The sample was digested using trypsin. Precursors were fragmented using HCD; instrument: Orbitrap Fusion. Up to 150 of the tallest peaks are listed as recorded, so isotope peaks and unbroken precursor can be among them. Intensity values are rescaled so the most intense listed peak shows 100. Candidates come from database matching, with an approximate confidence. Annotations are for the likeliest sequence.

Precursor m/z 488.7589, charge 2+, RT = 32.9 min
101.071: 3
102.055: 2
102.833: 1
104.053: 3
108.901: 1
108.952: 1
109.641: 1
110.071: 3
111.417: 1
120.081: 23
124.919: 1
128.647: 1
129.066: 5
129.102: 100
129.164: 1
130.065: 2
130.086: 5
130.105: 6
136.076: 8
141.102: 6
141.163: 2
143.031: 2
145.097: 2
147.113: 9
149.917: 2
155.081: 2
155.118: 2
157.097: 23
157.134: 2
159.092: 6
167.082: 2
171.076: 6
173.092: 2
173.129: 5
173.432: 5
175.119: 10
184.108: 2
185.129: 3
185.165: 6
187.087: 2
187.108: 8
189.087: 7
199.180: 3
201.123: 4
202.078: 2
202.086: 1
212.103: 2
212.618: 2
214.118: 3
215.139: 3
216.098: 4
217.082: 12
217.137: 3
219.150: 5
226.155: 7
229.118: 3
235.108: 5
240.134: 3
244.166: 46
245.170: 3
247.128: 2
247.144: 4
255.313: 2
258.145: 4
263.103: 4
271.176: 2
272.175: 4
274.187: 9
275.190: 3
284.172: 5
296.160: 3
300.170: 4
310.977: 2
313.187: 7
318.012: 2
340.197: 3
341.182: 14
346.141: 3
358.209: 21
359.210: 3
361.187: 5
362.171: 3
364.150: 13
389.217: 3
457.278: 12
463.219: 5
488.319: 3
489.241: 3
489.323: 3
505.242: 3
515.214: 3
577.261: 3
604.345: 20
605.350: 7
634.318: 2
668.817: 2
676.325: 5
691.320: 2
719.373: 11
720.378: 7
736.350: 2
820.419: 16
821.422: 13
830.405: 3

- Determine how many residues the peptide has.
  Length: 9 residues.

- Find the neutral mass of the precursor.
  Using (m/z − 1.00728) × 2, the mass is 975.503 Da.

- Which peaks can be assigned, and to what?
  120.081 is imm F; 129.102 is a2; 130.086 is y1-NH3; 147.113 is y1; 157.097 is b2; 173.129 is VT-CO internal; 184.108 is NP-CO internal; 189.087 is TD-CO internal; 201.123 is VT internal; 212.103 is NP internal; 214.118 is VN internal; 217.082 is TD internal; 219.150 is FV-CO internal; 226.155 is y2-H2O; 235.108 is DF-CO internal; 240.134 is b3-H2O; 244.166 is y2; 245.170 is y2 isotope; 247.144 is FV internal; 258.145 is b3; 263.103 is DF internal; 340.197 is y3-H2O; 341.182 is y3-NH3; 346.141 is TDF-H2O internal; 358.209 is y3; 359.210 is y3 isotope; 361.187 is FVN internal; 362.171 is DFV internal; 364.150 is TDF internal; 457.278 is y4; 463.219 is VTDF internal; 604.345 is y5; 605.350 is y5 isotope; 719.373 is y6; 720.378 is y6 isotope; 820.419 is y7; 821.422 is y7 isotope; 830.405 is b8

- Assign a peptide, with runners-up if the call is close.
  - GVTDFVNPK - 0.99